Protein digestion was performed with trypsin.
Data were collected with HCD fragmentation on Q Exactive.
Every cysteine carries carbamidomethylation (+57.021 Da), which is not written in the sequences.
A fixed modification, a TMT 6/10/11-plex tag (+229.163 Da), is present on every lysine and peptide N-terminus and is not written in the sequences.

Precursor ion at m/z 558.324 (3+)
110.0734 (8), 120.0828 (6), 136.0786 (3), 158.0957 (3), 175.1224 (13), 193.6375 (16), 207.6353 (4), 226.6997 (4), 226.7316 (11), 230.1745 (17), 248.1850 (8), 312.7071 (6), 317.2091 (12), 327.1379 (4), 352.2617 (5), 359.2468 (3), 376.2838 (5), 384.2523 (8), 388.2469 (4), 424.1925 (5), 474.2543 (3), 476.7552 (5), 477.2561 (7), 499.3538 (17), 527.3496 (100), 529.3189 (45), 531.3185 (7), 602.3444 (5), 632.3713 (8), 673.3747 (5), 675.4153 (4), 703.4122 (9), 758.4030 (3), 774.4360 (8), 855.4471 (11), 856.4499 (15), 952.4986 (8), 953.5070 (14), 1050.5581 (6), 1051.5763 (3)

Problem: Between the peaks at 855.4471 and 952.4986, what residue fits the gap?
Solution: A gap of 97.0515 fits proline (P), residue mass 97.0528.

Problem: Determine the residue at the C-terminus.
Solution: Residue: arginine (R).

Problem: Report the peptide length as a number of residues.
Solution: The peptide is 14 residues long.

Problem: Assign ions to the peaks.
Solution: 175.1224 = y_1, 529.3189 = y_5, 855.4471 = y_8, 952.4986 = y_9, 476.7552 = y_9^2, 317.2091 = b_1, 527.3496 = b_3, 158.0957 = y_1-17, 499.3538 = a_3, 327.1379 = internal PND, 424.1925 = internal PPND, 230.1745 = tag ion

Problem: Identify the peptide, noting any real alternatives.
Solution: SPLPPPPNDPVASR
ID confidence: 0.99

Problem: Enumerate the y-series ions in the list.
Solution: y1, y5, y8 and y9.

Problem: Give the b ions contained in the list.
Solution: b1 and b3.